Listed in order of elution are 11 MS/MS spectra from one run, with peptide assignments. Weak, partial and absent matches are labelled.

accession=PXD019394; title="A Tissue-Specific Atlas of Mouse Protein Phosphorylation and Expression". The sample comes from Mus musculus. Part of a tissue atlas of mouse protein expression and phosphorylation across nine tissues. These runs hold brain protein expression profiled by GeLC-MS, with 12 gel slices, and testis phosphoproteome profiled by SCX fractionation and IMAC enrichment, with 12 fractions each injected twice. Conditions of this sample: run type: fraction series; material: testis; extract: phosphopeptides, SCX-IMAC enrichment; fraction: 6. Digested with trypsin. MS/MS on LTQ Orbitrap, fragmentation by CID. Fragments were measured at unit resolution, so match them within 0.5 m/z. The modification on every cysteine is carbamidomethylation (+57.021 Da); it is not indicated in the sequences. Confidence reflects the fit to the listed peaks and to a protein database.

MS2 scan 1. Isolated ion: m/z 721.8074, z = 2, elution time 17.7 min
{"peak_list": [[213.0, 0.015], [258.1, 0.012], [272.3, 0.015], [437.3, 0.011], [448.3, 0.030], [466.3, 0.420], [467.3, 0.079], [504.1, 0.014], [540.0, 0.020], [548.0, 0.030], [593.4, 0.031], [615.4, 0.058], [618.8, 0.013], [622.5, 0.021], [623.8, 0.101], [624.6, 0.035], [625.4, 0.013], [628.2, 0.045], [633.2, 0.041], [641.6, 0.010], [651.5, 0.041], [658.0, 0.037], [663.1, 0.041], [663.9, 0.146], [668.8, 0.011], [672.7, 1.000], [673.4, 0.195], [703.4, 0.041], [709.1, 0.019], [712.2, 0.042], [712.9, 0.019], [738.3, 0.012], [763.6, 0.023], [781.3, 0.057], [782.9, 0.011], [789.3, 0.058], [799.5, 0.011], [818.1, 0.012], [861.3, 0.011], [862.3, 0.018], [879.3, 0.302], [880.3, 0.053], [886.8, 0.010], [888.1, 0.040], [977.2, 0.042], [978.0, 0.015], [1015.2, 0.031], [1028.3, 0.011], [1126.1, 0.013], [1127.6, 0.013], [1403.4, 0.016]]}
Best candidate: AVQEKS(+79.97)SS(+79.97)PPPR
Reliability: 0.80
Close rivals: AVQEKSS(+79.97)S(+79.97)PPPR (confidence 0.20)
These differ only in where the modification sits.
What each peak is, taking the likeliest candidate: y4-H2O at 448.3 | y4 at 466.3 | y4 isotope at 467.3 | y6-H3PO4 at 622.5 | y5 at 633.2 | parent-H3PO4^2 at 672.7 | b7-H3PO4 at 712.2 | y7-H3PO4 at 789.3 | b8-H3PO4 at 879.3 | b8-H3PO4 isotope at 880.3 | b8 at 977.2 | b8 isotope at 978.0 | y8 at 1015.2

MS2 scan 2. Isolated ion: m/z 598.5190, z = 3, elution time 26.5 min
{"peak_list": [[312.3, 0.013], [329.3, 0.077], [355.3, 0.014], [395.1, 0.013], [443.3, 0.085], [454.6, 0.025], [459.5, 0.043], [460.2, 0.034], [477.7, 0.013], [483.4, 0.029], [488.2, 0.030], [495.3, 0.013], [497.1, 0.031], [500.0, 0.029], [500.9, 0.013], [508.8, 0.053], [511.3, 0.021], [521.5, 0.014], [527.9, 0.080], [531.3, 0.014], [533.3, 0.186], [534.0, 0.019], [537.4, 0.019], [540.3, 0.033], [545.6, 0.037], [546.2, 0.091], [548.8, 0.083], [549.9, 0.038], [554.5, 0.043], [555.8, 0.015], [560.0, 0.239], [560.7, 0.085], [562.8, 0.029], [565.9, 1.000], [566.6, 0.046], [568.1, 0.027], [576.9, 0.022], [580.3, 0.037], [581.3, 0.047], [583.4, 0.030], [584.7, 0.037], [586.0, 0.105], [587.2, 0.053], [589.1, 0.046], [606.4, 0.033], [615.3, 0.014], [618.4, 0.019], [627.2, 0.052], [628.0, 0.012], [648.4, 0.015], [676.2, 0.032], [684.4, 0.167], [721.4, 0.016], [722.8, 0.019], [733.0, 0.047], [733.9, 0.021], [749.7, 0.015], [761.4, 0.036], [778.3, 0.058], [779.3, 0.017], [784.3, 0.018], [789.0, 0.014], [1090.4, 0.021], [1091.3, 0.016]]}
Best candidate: S(+79.97)CDYGDVS(+79.97)QCGETR
Reliability: 0.55
Close rivals: S(+79.97)CDYGDVSQCGET(+79.97)R (confidence 0.30)
These differ only in where the modification sits.
What each peak is, taking the likeliest candidate: b3 at 443.3 | y8^2 at 508.8 | y10-H3PO4^2 at 546.2 | parent-H3PO4^3 at 565.9 | y11-H3PO4^2 at 627.2 | y11^2 at 676.2 | b13-H3PO4^2 at 761.4 | b6 at 778.3 | y10-H3PO4 at 1090.4 | y10-H3PO4 isotope at 1091.3

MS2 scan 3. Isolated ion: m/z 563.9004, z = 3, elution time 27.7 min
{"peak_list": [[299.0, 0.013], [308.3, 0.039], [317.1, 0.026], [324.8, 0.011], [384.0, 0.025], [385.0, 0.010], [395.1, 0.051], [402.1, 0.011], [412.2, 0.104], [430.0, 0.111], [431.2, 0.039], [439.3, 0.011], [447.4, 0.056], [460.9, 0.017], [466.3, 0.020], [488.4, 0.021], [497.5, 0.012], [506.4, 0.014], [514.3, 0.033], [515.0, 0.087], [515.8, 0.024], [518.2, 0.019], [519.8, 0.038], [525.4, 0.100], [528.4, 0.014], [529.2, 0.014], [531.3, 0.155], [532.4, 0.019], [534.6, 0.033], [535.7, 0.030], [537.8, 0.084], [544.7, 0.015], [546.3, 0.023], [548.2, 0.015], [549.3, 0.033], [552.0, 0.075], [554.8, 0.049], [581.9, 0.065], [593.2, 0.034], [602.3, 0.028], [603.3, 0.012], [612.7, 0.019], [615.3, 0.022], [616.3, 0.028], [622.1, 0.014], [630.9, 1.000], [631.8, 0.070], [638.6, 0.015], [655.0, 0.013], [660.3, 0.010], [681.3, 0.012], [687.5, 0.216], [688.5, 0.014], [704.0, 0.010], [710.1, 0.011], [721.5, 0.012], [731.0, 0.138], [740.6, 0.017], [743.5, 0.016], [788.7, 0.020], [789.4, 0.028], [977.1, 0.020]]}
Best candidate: GGDSIGET(+79.97)PT(+79.97)PGASKR
Reliability: 0.98
What each peak is: y6^2 at 308.3 | b4 at 317.1 | b5-H2O at 412.2 | b5 at 430.0 | b5 isotope at 431.2 | y8^2 at 447.4 | parent-H3PO4^3 at 531.3 | y9^2 or b11-H3PO4^2 at 537.8 | y11-H3PO4^2 at 581.9 | b7 at 616.3 | y11^2 at 630.9 | y12^2 at 687.5 | y13^2 at 731.0

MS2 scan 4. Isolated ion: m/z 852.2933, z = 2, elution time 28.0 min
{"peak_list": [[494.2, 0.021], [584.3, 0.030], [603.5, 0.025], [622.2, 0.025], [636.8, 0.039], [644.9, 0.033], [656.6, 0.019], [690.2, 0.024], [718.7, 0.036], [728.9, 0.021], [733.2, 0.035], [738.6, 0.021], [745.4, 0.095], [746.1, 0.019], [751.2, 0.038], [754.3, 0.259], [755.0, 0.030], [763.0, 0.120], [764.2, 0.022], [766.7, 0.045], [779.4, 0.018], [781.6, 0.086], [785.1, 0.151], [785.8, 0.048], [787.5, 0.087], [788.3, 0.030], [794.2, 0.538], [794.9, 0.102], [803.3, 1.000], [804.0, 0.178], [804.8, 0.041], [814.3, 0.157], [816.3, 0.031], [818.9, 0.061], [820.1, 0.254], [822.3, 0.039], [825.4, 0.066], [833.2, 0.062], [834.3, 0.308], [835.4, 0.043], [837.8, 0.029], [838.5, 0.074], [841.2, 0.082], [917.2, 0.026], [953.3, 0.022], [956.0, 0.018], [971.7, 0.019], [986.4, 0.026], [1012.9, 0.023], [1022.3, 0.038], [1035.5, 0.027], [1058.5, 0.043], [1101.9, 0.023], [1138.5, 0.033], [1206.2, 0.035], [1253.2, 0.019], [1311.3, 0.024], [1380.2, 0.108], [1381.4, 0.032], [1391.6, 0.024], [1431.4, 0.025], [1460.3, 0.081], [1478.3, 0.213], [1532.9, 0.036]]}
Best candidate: KPSSS(+79.97)DSSDS(+79.97)DFER
Reliability: 0.40
Close rivals: KPSSS(+79.97)DSS(+79.97)DSDFER (confidence 0.10); KPSS(+79.97)SDSSDS(+79.97)DFER (confidence 0.10); KPS(+79.97)SSDSSDS(+79.97)DFER (confidence 0.10)
These differ only in where the modification sits.
What each peak is, taking the likeliest candidate: b6-H3PO4 at 584.3 | y5 at 733.2 | b7-H2O at 751.2 | y13^2 at 788.3 | parent-H3PO4^2 at 803.3 | y7-H2O at 917.2 | b9-H2O at 953.3 | y8 at 1022.3 | b11 at 1253.2 | y12-H3PO4 at 1380.2 | y12-H3PO4 isotope at 1381.4 | y11 at 1391.6 | b13-H3PO4 at 1431.4 | y12-H2O at 1460.3 | y12 at 1478.3

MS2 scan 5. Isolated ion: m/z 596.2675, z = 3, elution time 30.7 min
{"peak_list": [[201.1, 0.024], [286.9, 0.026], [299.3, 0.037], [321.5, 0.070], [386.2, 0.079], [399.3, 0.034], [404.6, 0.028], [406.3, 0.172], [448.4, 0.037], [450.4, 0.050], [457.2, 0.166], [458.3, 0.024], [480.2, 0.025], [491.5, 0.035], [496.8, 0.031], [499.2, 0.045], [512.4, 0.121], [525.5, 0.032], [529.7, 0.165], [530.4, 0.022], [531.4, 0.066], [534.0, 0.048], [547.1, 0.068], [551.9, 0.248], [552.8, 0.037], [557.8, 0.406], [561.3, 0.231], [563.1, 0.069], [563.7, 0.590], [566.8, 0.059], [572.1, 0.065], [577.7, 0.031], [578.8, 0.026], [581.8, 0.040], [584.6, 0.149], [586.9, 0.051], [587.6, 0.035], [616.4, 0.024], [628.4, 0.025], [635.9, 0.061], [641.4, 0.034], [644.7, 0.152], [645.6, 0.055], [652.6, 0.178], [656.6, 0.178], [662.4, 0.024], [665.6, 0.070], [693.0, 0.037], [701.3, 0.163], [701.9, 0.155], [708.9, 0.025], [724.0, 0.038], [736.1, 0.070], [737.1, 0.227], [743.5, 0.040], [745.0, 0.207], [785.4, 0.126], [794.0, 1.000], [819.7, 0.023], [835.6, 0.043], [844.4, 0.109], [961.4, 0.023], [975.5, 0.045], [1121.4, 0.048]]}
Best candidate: VTNAIS(+79.97)PESS(+79.97)PGVGRR
Reliability: 0.95
Close rivals: VTNAIS(+79.97)PES(+79.97)SPGVGRR (confidence 0.05)
These differ only in where the modification sits.
What each peak is, taking the likeliest candidate: b2 at 201.1 | b4 at 386.2 | y8-H3PO4^2 at 399.3 | y8^2 at 448.4 | b5 at 499.2 | y10-H3PO4^2 at 512.4 | y14^3 at 529.7 | y10^2 at 561.3 | parent-H3PO4^3 at 563.7 | y6 at 641.4 | y11^2 at 644.7 | y12-H3PO4^2 at 652.6 | y12^2 at 701.3 | y13^2 at 737.1 | y14-H3PO4^2 at 745.0 | y14^2 at 794.0 | y15^2 at 844.4 | b9-H2O at 961.4 | y10 at 1121.4

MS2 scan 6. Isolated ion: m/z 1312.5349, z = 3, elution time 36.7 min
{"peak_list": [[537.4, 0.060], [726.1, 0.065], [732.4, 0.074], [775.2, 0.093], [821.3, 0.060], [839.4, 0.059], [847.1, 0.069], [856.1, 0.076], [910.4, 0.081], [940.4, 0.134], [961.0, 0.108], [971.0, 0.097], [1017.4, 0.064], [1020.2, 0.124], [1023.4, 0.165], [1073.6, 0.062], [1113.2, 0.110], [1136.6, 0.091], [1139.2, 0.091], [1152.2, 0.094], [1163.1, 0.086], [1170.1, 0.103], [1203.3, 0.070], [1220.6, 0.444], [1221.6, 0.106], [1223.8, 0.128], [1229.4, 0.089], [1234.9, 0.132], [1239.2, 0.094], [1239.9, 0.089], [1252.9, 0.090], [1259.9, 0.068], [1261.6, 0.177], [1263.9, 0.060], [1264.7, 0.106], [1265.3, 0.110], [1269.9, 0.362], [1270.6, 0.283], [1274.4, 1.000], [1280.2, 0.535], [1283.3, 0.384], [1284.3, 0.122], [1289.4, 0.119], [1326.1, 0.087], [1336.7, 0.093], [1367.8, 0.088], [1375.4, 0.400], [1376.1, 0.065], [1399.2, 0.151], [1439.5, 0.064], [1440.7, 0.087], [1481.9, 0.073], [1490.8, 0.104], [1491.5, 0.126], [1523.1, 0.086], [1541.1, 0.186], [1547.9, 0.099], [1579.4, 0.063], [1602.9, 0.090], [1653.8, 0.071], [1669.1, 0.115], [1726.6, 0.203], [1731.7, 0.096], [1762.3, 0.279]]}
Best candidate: QADVADQQTTELPAENGETENQS(+79.97)PASEEEKEAKS(+79.97)D
Reliability: 0.35
Close rivals: QADVADQQTTELPAENGETENQS(+79.97)PAS(+79.97)EEEKEAKSD (confidence 0.20); QADVADQQTTELPAENGET(+79.97)ENQS(+79.97)PASEEEKEAKSD (confidence 0.15); QADVADQQTTELPAENGET(+79.97)ENQSPASEEEKEAKS(+79.97)D (confidence 0.05)
These differ only in where the modification sits.
What each peak is, taking the likeliest candidate: b8-NH3 at 839.4 | b9-NH3 or b18-H2O^2 at 940.4 | y17-H3PO4^2 at 971.0 | y17^2 at 1020.2 | y19^2 or y29^3 at 1113.2 | y20^2 at 1170.1 | y21^2 at 1234.9 | b23-H2O^2 at 1259.9 | y22^2 or y34^3 at 1269.9 | parent-H3PO4^3 at 1280.2 | y24-H3PO4^2 at 1326.1 | y24^2 at 1375.4 | y25^2 at 1439.5 | a14 at 1440.7 | b29-H3PO4^2 or y27^2 at 1541.1 | y29^2 at 1669.1 | y30^2 at 1726.6

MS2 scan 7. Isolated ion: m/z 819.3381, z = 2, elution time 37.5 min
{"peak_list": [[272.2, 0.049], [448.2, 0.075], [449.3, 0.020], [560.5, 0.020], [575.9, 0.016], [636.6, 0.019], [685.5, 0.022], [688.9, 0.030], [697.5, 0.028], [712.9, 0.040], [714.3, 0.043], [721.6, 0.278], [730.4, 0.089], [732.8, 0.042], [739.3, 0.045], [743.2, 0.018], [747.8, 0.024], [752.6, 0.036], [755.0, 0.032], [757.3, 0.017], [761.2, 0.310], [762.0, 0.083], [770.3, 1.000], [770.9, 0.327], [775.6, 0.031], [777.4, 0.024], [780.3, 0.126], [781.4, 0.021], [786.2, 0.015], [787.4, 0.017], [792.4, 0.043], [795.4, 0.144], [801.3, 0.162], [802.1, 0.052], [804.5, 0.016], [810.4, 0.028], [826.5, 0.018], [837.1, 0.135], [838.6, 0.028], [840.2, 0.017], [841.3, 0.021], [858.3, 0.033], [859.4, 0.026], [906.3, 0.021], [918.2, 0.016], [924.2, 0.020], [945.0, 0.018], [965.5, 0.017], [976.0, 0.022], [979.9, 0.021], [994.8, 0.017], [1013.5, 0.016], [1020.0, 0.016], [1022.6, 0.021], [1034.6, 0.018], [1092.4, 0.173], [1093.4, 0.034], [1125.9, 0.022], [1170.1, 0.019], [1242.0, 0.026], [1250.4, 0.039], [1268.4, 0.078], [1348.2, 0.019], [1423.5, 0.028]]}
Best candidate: KSYS(+79.97)PASGPPFS(+79.97)PR
Reliability: 0.60
Close rivals: KS(+79.97)YSPASGPPFS(+79.97)PR (confidence 0.25); KSY(+79.97)SPASGPPFS(+79.97)PR (confidence 0.15)
These differ only in where the modification sits.
What each peak is, taking the likeliest candidate: y2 at 272.2 | b4-H3PO4 at 448.2 | b4-H3PO4 isotope at 449.3 | b6 at 714.3 | y7-H3PO4 at 739.3 | parent-H3PO4^2 at 770.3 | y6 at 780.3 | y6 isotope at 781.4 | b7 at 801.3 | b7 isotope at 802.1 | parent-H2O^2 at 810.4 | y8-H3PO4 at 826.5 | y7 at 837.1 | b8-NH3 at 841.3 | b8 at 858.3 | y8-H2O at 906.3 | y8 at 924.2 | y10 at 1092.4 | y10 isotope at 1093.4 | b12-H3PO4 at 1268.4

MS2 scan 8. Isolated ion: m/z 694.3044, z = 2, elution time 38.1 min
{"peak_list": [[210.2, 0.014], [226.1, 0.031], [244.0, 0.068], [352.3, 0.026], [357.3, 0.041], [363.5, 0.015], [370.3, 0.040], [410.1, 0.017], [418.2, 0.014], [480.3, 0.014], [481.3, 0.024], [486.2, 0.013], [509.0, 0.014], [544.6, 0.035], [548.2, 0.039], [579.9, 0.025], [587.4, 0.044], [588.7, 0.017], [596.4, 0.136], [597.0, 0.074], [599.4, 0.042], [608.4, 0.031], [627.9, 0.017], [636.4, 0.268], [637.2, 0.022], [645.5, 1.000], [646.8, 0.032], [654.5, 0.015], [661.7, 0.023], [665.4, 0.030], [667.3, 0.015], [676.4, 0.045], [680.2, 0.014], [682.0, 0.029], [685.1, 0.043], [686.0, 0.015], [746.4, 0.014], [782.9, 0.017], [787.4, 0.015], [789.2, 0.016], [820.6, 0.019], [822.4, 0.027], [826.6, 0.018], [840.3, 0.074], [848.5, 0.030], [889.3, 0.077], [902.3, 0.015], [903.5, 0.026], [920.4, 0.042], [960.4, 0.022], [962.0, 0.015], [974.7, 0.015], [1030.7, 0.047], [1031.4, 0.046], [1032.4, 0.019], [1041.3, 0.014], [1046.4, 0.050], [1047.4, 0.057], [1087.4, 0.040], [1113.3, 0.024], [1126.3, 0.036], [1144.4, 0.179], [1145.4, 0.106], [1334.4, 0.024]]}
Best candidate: RGSS(+79.97)PGS(+79.97)LEIPK
Reliability: 0.90
Close rivals: RGS(+79.97)SPGS(+79.97)LEIPK (confidence 0.05); RGS(+79.97)S(+79.97)PGSLEIPK (confidence 0.05)
These differ only in where the modification sits.
What each peak is, taking the likeliest candidate: y2-H2O at 226.1 | y2 at 244.0 | y3 at 357.3 | b4-H3PO4 at 370.3 | b5-NH3 at 548.2 | y5 at 599.4 | parent-H3PO4^2 at 645.5 | y8-H3PO4 at 822.4 | y8-NH3 at 903.5 | y8 at 920.4 | b9 at 1031.4 | b9 isotope at 1032.4 | b10-H3PO4 at 1046.4 | y9 at 1087.4 | b10-H2O at 1126.3 | b10 at 1144.4 | b10 isotope at 1145.4

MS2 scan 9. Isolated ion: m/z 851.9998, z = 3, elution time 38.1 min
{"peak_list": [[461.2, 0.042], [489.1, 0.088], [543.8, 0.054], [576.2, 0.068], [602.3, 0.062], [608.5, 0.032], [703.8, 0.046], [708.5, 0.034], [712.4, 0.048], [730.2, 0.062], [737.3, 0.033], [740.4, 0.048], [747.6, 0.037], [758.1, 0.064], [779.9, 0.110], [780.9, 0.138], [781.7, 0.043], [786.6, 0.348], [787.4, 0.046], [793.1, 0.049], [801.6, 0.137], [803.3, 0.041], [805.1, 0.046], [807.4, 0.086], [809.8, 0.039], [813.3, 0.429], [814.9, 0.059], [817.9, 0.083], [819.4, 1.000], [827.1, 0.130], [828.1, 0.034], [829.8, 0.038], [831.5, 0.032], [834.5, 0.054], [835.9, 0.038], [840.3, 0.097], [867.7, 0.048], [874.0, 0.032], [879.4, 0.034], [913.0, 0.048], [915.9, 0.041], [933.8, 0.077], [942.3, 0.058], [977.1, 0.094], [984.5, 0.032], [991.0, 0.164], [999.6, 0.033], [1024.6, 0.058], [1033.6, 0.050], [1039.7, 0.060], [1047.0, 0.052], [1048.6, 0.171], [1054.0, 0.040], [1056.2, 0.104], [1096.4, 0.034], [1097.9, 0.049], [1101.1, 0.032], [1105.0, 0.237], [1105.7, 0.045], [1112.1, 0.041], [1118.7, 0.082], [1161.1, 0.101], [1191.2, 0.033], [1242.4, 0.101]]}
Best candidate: SEELDNS(+79.97)SS(+79.97)DDEDKLQIQEGR
Reliability: 0.50
Close rivals: SEELDNS(+79.97)S(+79.97)SDDEDKLQIQEGR (confidence 0.30); SEELDNSS(+79.97)S(+79.97)DDEDKLQIQEGR (confidence 0.20)
These differ only in where the modification sits.
What each peak is, taking the likeliest candidate: y4 at 489.1 | y5 at 602.3 | y6 at 730.2 | y19^3 at 779.9 | y14-H3PO4^2 at 801.6 | parent-H3PO4^3 at 819.4 | a7 at 827.1 | y15^2 at 933.8 | b16^2 at 977.1 | b17-H3PO4^2 at 984.5 | y16^2 at 991.0 | y17^2 or b18-H3PO4^2 at 1048.6 | y18-H3PO4^2 at 1056.2 | y18^2 at 1105.0

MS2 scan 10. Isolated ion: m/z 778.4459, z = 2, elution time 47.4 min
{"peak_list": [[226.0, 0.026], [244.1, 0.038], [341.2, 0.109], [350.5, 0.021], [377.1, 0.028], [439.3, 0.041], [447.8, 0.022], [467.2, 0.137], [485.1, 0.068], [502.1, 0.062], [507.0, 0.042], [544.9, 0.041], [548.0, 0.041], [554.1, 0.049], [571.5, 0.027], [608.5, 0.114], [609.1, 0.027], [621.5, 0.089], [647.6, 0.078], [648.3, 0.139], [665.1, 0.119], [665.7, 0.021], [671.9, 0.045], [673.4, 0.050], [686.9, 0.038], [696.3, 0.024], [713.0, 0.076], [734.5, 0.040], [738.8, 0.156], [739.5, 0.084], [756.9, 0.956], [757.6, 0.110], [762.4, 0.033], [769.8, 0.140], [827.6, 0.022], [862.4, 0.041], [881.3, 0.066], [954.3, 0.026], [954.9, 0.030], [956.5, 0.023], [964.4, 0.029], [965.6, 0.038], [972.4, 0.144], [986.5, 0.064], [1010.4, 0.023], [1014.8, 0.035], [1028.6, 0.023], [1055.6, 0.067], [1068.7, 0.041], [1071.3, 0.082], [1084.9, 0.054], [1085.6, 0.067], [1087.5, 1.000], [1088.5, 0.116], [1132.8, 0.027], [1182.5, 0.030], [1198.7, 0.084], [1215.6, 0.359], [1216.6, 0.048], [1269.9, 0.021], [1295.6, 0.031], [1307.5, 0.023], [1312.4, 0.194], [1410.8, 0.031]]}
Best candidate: ENMKAVLIGMKPPK
Reliability: 0.80
What each peak is: y3 at 341.2 | b4-H2O at 485.1 | b11^2 at 608.5 | b6 at 673.4 | b8-H2O at 881.3 | b9 at 956.5 | y9-NH3 at 965.6 | b10 at 1087.5 | b10 isotope at 1088.5 | b11-NH3 at 1198.7 | b11 at 1215.6 | b11 isotope at 1216.6 | b12 or y12 at 1312.4

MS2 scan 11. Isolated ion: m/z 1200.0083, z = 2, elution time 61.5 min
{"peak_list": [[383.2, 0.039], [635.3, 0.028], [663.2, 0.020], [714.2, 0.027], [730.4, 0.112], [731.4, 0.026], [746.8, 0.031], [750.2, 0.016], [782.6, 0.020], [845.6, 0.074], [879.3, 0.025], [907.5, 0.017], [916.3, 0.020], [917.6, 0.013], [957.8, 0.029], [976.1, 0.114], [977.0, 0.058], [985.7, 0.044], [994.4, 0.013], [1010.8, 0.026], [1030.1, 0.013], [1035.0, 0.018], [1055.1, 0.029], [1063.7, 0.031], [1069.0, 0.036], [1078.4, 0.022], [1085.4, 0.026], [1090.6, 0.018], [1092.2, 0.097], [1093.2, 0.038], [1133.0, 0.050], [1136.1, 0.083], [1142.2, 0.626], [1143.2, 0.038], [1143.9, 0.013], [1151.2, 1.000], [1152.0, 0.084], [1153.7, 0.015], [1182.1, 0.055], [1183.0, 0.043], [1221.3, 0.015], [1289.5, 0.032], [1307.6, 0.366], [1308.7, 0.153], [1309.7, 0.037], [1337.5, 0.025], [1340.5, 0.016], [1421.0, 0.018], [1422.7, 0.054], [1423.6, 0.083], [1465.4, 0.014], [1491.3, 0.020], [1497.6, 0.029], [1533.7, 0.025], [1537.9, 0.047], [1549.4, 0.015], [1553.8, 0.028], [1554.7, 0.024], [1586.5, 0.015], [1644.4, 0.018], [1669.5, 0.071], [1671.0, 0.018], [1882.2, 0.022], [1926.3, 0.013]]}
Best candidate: MLSSS(+79.97)FEDDPFFADSFLAHR
Reliability: 0.45
Close rivals: MLSS(+79.97)SFEDDPFFADSFLAHR (confidence 0.40); MLS(+79.97)SSFEDDPFFADSFLAHR (confidence 0.15)
These differ only in where the modification sits.
What each peak is, taking the likeliest candidate: y3 at 383.2 | b6-H3PO4 at 635.3 | y6 at 730.4 | y6 isotope at 731.4 | y7 at 845.6 | b8-H3PO4 at 879.3 | y8 at 916.3 | y17-H3PO4^2 at 985.7 | b9-H3PO4 at 994.4 | y9 at 1063.7 | y18-H2O^2 at 1069.0 | y19-H3PO4^2 at 1085.4 | b9 at 1092.2 | b9 isotope at 1093.2 | parent-H3PO4^2 at 1151.2 | y11-H2O at 1289.5 | y11 at 1307.6 | y11 isotope at 1308.7 | y12 at 1422.7 | y13 at 1537.9 | b14 at 1669.5